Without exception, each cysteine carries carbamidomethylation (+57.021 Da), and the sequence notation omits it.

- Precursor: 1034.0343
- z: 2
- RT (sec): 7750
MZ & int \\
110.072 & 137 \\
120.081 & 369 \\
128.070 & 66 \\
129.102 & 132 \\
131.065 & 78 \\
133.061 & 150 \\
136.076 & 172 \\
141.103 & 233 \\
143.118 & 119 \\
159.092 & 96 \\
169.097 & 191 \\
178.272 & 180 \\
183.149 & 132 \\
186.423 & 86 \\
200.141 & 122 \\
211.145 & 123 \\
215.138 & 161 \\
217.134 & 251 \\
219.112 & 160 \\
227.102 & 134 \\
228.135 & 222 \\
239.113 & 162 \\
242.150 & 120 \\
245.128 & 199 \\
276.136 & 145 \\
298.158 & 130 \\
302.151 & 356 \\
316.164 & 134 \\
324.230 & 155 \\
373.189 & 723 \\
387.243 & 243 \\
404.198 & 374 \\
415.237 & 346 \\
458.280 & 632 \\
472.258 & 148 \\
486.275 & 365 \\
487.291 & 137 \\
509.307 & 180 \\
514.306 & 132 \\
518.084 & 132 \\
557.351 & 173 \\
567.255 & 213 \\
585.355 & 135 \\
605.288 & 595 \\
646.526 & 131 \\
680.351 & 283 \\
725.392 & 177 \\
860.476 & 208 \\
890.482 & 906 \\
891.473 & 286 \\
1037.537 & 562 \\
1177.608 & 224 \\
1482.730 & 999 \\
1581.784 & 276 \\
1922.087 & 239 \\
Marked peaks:
404.198	y3+
567.255	y4+
680.351	y5+
890.482	y7+
1037.537	y8+
1482.730	y13+
1581.784	y14+
169.097	b2+
316.164	b3+
373.189	b4+
486.275	b5+
1177.608	b12+
298.158	b3-H2O+
141.103	a2+
458.280	a5+
183.149	internal PL-CO
211.145	internal PL
217.134	internal PF-CO
219.112	internal AF
239.113	internal TH
245.128	internal PF
302.151	internal PFG
324.230	internal PLL
415.237	internal PFGI
487.291	internal PLLY
514.306	internal PFGIV
110.072	immonium H
120.081	immonium F
136.076	immonium Y
Best candidate: APFGIVGSETAFPLLYTHF (prob. 99%)
Formula: C101H143N21O26; Calculated mass: 2066.0513 Da; Precursor mass error: +1.3 ppm; Backbone bonds with an ion: 10 of 18; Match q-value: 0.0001; Source protein: Dihydroorotase (pyrC, P65905); Taxon: Staphylococcus aureus; Peptide ends: one end was not made by the enzyme

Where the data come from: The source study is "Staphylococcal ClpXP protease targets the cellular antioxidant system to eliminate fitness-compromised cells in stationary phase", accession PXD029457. Sample: Staphylococcus aureus. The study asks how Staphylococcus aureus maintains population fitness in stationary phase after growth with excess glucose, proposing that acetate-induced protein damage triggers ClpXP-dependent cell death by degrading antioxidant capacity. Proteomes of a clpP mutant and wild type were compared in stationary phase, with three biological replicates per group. The protease here was trypsin. These spectra were measured on Orbitrap Fusion Lumos.